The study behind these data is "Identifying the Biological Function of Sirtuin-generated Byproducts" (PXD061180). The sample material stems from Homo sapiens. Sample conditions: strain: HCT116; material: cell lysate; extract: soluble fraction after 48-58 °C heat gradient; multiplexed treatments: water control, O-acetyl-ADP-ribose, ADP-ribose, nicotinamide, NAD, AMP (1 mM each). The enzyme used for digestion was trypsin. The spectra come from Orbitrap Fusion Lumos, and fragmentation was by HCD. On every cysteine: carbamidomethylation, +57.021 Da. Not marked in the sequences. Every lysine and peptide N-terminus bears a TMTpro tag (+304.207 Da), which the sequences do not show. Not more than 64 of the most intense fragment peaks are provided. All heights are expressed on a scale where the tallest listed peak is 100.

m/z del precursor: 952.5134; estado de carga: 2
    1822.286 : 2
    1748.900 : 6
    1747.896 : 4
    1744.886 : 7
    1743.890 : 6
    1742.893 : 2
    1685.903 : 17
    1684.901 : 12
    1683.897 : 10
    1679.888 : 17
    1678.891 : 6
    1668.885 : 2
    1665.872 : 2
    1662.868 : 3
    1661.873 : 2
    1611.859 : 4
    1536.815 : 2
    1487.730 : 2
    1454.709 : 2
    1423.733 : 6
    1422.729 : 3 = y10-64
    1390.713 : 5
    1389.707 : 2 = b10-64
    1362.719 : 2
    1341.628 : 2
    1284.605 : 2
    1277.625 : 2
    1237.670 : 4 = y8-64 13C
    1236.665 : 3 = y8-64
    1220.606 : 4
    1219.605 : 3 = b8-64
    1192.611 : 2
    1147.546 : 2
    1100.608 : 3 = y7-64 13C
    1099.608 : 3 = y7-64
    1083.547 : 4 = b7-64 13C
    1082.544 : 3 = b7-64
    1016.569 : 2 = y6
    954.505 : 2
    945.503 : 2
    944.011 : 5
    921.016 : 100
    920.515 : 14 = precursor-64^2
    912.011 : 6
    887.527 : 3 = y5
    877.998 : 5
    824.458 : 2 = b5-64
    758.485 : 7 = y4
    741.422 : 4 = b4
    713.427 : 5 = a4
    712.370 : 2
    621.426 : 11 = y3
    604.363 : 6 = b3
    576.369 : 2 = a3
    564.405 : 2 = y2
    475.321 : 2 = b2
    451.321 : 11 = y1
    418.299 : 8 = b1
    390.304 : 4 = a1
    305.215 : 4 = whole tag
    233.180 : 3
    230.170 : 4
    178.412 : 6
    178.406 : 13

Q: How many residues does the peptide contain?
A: Its length is 11 residues.

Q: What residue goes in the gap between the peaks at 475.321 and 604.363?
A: The match is glutamate (E): gap 129.042, residue mass 129.043.

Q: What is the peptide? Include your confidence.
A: IGEHM(ox)EEHGIK
Confidence: almost certain, 99%

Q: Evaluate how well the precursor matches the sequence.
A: +0.2 ppm, based on a calculated m/z of 952.5132.